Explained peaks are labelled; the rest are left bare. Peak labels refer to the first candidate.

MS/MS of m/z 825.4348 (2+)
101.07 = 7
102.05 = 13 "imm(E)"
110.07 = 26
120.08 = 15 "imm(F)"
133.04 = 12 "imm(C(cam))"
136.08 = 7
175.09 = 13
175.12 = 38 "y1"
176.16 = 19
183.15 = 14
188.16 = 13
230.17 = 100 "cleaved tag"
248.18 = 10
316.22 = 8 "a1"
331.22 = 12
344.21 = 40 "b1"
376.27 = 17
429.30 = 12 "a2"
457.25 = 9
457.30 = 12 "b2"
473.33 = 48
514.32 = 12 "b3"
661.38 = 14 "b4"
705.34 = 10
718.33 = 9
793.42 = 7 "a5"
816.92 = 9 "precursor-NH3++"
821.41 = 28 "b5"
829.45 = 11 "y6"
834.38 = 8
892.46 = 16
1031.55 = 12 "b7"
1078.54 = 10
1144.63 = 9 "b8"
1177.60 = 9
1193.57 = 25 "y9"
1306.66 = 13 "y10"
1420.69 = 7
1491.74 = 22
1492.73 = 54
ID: (tmt)-NIGFC(cam)PILW(ox)ER (75%)
Observed mass: 1648.855 Da

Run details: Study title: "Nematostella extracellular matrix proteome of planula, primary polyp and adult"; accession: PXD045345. The sample derives from Nematostella vectensis. The sample: material: decellularized mesoglea (extracellular matrix). Enzymatic digestion was performed using trypsin. These spectra were measured on Q Exactive.